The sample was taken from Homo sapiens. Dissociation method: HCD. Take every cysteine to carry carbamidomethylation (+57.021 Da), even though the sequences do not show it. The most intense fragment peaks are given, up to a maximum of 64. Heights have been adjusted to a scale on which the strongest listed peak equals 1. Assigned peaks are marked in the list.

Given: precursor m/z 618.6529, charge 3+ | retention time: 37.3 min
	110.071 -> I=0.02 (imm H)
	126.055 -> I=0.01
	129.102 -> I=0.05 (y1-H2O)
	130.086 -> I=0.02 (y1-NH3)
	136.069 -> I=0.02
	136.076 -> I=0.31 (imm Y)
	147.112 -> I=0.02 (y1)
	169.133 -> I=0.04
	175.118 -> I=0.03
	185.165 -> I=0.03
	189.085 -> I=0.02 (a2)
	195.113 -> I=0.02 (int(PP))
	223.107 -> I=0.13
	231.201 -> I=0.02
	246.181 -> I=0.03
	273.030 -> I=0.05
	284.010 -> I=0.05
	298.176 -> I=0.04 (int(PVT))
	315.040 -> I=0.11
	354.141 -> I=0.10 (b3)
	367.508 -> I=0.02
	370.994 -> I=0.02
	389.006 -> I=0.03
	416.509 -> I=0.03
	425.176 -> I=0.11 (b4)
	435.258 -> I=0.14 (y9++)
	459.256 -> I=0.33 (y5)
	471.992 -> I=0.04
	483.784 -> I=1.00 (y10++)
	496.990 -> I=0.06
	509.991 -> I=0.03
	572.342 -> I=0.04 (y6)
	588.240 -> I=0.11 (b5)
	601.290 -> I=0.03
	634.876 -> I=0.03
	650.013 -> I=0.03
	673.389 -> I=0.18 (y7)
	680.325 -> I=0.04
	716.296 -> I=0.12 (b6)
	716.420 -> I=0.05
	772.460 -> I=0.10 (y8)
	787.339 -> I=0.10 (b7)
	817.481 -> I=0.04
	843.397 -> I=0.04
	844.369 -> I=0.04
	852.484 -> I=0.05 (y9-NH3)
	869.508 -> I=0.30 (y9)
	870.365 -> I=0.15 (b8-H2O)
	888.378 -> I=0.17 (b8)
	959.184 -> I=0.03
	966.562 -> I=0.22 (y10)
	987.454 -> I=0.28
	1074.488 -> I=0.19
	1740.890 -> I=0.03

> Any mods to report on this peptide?
No, none to report.

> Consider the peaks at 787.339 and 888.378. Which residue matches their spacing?
The observed gap, 101.039, agrees with the residue mass of threonine (T), 101.048.

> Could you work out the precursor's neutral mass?
The m/z less the proton mass (1.00728), all multiplied by 3, is 1852.937 Da.

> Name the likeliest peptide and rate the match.
TDHAYQATPPVTIPGSAK
Estimated probability: 0.99